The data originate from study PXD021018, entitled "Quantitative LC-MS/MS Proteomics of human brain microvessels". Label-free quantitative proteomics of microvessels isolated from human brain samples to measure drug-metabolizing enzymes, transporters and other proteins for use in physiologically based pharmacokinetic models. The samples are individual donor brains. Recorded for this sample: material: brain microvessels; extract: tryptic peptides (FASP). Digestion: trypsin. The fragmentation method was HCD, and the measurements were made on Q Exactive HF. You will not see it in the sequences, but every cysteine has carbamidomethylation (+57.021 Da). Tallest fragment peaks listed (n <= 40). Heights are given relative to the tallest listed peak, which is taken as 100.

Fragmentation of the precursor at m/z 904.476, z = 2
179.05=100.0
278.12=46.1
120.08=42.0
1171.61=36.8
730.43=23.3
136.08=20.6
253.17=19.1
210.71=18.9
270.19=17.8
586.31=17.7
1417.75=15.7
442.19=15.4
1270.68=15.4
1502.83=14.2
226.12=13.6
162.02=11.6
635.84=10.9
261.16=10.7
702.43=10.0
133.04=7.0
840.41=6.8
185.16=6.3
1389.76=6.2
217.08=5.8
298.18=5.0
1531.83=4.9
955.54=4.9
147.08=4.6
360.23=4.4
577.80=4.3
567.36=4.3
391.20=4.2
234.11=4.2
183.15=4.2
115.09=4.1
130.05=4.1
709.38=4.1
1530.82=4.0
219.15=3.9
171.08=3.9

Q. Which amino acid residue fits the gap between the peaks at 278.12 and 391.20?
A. A residue mass of 113.08, that of leucine or isoleucine (L/I), matches the observed gap of 113.08.

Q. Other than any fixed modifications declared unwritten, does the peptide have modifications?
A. No reportable modification.

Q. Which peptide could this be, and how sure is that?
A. LRPLSYPQTDVFLVC - confident

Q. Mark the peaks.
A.
mz,ion
179.05,y1
278.12,y2
120.08,imm. F
1171.61,b10
730.43,b6
136.08,imm. Y
253.17,b2-NH3
270.19,b2
586.31,b10++
1417.75,b12
442.19,int. PQTD
1270.68,b11
1502.83,a13
226.12,int. PQ
635.84,b11++
261.16,int. FL
702.43,a6
133.04,imm. C(cam)
1389.76,a12
217.08,int. TD
298.18,int. PLS
1531.83,b13 isotope
955.54,b8
360.23,int. VFL
577.80,b10-NH3++
567.36,b5
391.20,y3
709.38,b12++
1530.82,b13

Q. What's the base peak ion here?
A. That's y1 at m/z 179.05, in other words the last residue (C), charge 1+.

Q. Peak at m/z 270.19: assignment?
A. The peak at m/z 270.19 is assigned to b2, which represents the first 2 residues (LR), charge 1+.

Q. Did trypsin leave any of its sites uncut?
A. None were missed.